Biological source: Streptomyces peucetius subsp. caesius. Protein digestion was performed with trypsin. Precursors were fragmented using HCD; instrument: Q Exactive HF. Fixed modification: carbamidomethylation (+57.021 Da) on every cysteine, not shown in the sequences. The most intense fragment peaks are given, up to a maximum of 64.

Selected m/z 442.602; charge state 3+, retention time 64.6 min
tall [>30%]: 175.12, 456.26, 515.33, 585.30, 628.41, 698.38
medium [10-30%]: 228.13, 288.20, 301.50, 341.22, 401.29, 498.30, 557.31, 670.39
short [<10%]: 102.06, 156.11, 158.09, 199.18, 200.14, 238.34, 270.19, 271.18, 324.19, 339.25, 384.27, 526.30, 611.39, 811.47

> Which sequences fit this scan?
RLADELLNLLR
Confidence: 99%

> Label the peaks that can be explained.
102.06 = imm E | 158.09 = y1-NH3 | 175.12 = y1 | 200.14 = internal-LN-CO | 228.13 = internal-LN | 270.19 = b2 | 271.18 = y2-NH3 | 288.20 = y2 | 401.29 = y3 | 456.26 = b4 | 498.30 = y4-NH3 | 515.33 = y4 | 557.31 = a5 | 585.30 = b5 | 611.39 = y5-NH3 | 628.41 = y5 | 670.39 = a6 | 698.38 = b6 | 811.47 = b7

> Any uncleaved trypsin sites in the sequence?
Missed cleavages: 1; C-terminal to R1.

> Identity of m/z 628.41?
The peak at m/z 628.41 belongs to y5, i.e. the last 5 residues (LNLLR), charge 1+.